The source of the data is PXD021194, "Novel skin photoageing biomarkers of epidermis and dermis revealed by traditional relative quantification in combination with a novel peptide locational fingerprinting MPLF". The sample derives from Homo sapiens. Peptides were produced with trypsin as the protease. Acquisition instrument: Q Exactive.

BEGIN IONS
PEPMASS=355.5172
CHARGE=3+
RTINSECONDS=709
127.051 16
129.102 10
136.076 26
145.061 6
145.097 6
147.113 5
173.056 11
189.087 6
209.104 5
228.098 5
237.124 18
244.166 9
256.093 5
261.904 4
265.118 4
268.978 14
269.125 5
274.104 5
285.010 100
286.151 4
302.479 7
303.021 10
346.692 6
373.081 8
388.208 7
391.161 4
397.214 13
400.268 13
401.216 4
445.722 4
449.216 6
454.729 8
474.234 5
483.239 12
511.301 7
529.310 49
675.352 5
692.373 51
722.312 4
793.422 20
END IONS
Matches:
* VGDTYERPK (0.99)
Calculated mass: 1063.5298 Da
Precursor mass error: -0.0 ppm
Explained intensity: 61%
Cleavages seen: 8 of 8
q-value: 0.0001
From protein: Fibronectin (FN1, P02751)
Residues the ladder does not order: none
Peaks accounted for:
129.102  a(2)+
136.076  Y immonium
145.061  int GD-CO
147.113  y(1)+
173.056  int GD
237.124  int TY-CO
244.166  y(2)+
256.093  int GDT-H2O
265.118  int TY
274.104  int GDT
286.151  int ER
346.692  y(5)++
388.208  y(6)-H2O++
397.214  y(6)++
400.268  y(3)+
445.722  y(7)-H2O++
449.216  int YER
454.729  y(7)++
474.234  y(8)-H2O++
483.239  y(8)++
511.301  y(4)-H2O+
529.310  y(4)+
675.352  y(5)-NH3+
692.373  y(5)+
793.422  y(6)+